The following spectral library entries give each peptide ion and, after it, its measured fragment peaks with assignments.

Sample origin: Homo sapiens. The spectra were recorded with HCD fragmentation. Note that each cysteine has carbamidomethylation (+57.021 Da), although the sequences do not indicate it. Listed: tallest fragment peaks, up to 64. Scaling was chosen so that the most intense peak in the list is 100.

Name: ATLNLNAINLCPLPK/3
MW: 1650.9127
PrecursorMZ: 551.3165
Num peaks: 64
100.077 11
103.040 10
120.082 11
127.087 7
129.103 16 y1-H2O
133.044 30 imm. C(cam)
133.087 31
145.098 20 a2
147.114 15 y1
155.083 6 b2-H2O
157.134 7
173.093 22 b2
177.114 9
183.114 10
183.150 11 internal PL-CO
186.089 9 internal NA
187.146 10 internal TL-CO
199.182 8
200.141 24 internal LN-CO
211.109 8
211.145 8 internal PL
215.140 6 internal TL
226.157 18 y2-H2O
228.136 56 internal LN
244.167 100 y2
268.168 12 b3-H2O
274.124 11 internal LC
299.174 14 internal LNA
314.178 7
341.220 7 internal LNL
357.252 6 y3
371.177 31 internal LCP
382.211 6 b4-H2O
388.168 21 internal NLC
400.222 13 b4
413.218 14 internal NLNA
454.305 65 y4
468.284 7
481.281 6
495.292 6 b5-H2O
496.285 6
509.273 8
513.309 12 b5
526.303 11
593.306 6
597.315 6 y5-NH3
598.312 11
609.333 8
610.326 12 b6-NH3
614.336 40 y5
627.349 13 b6
663.351 13
664.337 13
680.375 15 b7-H2O
681.364 26 b7-NH3
698.388 33 b7
716.370 6
727.426 24 y6
737.401 8
824.439 13 y7-NH3
841.465 89 y7
852.433 8
876.399 6
954.546 8 y8
Reliability: firm

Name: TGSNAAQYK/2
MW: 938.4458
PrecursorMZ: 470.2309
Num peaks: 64
70.066 57
72.082 29
74.061 83 a1
84.045 27 imm. Q-NH3
84.082 81 imm. K-NH3
86.097 55
87.056 15 imm. N
101.071 12 imm. Q
102.056 20
104.053 15
110.072 47
112.087 11
120.081 19
129.103 100 y1-H2O
130.087 25 y1-NH3
131.082 34 a2
136.076 40 imm. Y
145.060 9
147.113 59 y1
159.077 73 b2
175.119 30
185.091 11
197.127 8
203.121 22
216.097 9
226.117 8
226.153 9
234.143 10
244.166 64
246.107 15 b3
251.150 15
255.146 18
291.158 9
310.176 27 y2
341.231 15
350.184 12
377.685 14
382.189 8 y7-H2O²⁺
410.697 12 y8-H2O²⁺
413.213 18
417.192 10
417.702 9
425.244 8
431.185 8 b5
438.235 23 y3
442.278 76
452.707 8
453.246 10
461.220 33 precursor-H2O²⁺
509.272 42 y4
579.771 8
580.309 36 y5
604.314 13
614.303 9
617.291 11
652.327 9
663.352 9
688.366 15
694.354 25 y6
695.344 9
708.306 23
781.382 44 y7
826.407 10
838.405 35 y8
Reliability: firm

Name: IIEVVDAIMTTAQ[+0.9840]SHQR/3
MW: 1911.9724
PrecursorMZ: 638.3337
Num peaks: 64
136.076 9
147.059 6
147.113 6
157.134 5
159.092 13
169.134 7
175.119 9 y1
197.128 7
199.181 100 a2
201.124 16 internal EV-CO
215.103 5 internal VD
215.139 5 internal IE-CO
227.176 38 b2
229.118 15 internal EV
243.134 13 internal IE
261.160 6
286.140 11 internal VDA
300.155 6 internal DAI
303.177 8 y2
342.202 6 internal IEV
356.217 15 b3
377.733 8
385.209 8 internal VVDA
440.237 5 y3
443.215 6 internal EVVD
445.252 6
496.240 5
506.273 23
514.253 12
526.281 11
527.269 10 y4
530.748 9 y9²⁺
558.335 11
587.288 6 y10²⁺
588.848 8
598.333 6
622.801 6 y11²⁺
627.336 11
632.991 7
633.368 11
633.860 6
643.331 10
656.313 12 y5
680.318 11 y12²⁺
706.890 5
707.396 7
718.378 9
727.348 17 y6
729.851 15 y13²⁺
754.456 32
779.381 25 y14²⁺
828.396 22 y7
834.898 5 y15-H2O²⁺
835.403 6 y15-NH3²⁺
843.910 25 y15²⁺
929.445 37 y8
942.497 10
943.488 5
1051.562 6
1060.488 56 y9
1173.571 15 y10
1244.619 6 y11
1265.736 6
1359.638 10 y12
Reliability: firm

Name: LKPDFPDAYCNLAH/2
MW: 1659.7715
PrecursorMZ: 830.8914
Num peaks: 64
120.081 11 imm. F
129.102 100
147.112 6
156.076 42 y1
185.092 8 internal PD-CO
197.164 4
213.086 55 internal PD
215.138 4
225.159 4 b2-NH3
227.113 15 y2
242.185 19 b2
244.093 4
260.196 4
284.123 3 internal PDA
360.154 33 internal PDF
443.264 6
454.249 3
516.244 9
530.728 11 y9²⁺
557.365 9
572.236 5 internal PDFPD
584.306 4 b5-NH3
594.266 4
604.262 14 y10²⁺
605.258 4
614.271 14 y5
643.263 6
644.397 10
652.267 3
653.266 5 y11-NH3²⁺
701.300 4 y12-H2O²⁺
701.795 4 y12-H2O²⁺ 13C
710.302 46 y12²⁺
715.433 13
766.348 4
774.348 6 y13²⁺
777.332 8 y6
786.471 10
806.331 7
807.348 3
834.345 5
848.368 14 y7
849.359 6
887.518 10
894.412 3
905.379 5
963.394 8 y8
974.552 21
1043.435 3
1060.448 58 y9
1073.615 7
1094.531 3
1167.570 3
1172.490 4
1193.494 4
1207.516 15 y10
1264.515 6
1265.536 5
1303.523 9
1322.554 8 y11
1402.565 4 y12-NH3
1416.609 4
1419.595 42 y12
1505.703 4 b13
Reliability: firm

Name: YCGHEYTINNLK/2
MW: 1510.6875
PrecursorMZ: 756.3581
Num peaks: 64
102.056 6 imm. E
110.072 20 imm. H
120.082 14
129.103 100 y1-H2O
130.087 23 y1-NH3
133.044 10 imm. C(cam)
136.077 39 imm. Y
147.114 38 y1
157.135 4
169.134 16
175.120 15
181.098 17
185.166 6
195.089 7
197.130 11
221.130 10
228.135 6
229.096 7
234.146 7
246.092 6
246.183 6
247.147 5
249.126 12
260.199 9 y2
272.173 39
290.117 5
292.167 8
324.103 6 b2
374.242 7 y3
383.177 7
386.181 8
484.262 5
488.284 8 y4
490.193 11 a4
518.185 9 b4
543.315 6
566.296 6 y9²⁺
566.800 7 y9²⁺ 13C
592.342 25
594.807 8 y10²⁺
626.757 6 b10²⁺
643.323 55
644.319 6
647.228 12 b5
659.305 7
674.821 13 y11²⁺
702.419 6 y6
738.834 6
747.351 6 precursor-H2O²⁺
747.846 7 precursor-NH3²⁺
810.293 6 b6
850.435 14
865.482 18 y7
890.385 6
908.414 8
911.344 6 b7
987.934 5
988.448 10
988.934 7
994.528 14 y8
1139.487 3
1188.595 9 y10
1189.617 5
1240.549 10
Reliability: firm